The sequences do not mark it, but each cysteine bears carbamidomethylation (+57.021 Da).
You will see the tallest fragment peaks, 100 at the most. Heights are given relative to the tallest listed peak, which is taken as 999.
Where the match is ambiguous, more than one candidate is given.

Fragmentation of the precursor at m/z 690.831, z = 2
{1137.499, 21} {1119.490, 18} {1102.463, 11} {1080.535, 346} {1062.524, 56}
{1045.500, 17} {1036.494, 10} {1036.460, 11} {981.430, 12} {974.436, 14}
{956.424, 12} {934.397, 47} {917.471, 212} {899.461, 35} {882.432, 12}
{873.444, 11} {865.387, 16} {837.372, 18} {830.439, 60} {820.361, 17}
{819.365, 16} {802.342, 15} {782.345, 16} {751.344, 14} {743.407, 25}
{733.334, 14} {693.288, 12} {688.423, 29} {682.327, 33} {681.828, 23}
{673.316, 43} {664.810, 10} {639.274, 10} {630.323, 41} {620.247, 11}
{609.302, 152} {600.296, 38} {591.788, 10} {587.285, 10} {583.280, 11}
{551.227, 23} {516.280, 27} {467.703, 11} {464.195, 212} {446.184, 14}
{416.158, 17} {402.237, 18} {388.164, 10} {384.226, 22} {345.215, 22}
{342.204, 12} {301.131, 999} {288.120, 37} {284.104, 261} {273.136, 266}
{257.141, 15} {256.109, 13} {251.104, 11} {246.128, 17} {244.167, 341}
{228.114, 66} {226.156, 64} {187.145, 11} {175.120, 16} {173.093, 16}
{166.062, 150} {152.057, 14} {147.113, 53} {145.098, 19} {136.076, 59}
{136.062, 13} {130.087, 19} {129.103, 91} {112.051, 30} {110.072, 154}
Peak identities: {"147.113": "y1", "244.167": "y2", "345.215": "y3", "402.237": "y4", "516.280": "y5", "630.323": "y6", "743.407": "y7", "830.439": "y8", "917.471": "y9", "1080.535": "y10", "609.302": "y11^2", "301.131": "b2", "464.195": "b3", "551.227": "b4", "751.344": "b6", "865.387": "b7", "1036.460": "b9", "1137.499": "b10", "129.103": "y1-H2O", "130.087": "y1-NH3", "226.156": "y2-H2O", "384.226": "y4-H2O", "899.461": "y9-H2O", "1062.524": "y10-H2O", "600.296": "y11-H2O^2", "446.184": "b3-H2O", "620.247": "b5-H2O", "733.334": "b6-H2O", "1119.490": "b10-H2O", "273.136": "a2", "681.828": "p-H2O^2", "251.104": "int. YS", "388.164": "int. HYS", "110.072": "Imm-H", "136.076": "Imm-Y", "682.327": "p-H2O^2 M+1"}
Sequences that fit: {"YHYSSLNNGTPK": "99%"}
Modifications: none; Chemical formula: C61H89N17O20; Intensity explained: 77%; Backbone bonds with an ion: 11 of 11; Stretches of unproven order: none

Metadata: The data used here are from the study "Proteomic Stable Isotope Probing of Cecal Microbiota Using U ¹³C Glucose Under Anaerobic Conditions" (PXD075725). Enzymatic digestion was performed using trypsin. Precursors were fragmented using HCD; instrument: Orbitrap Fusion Lumos.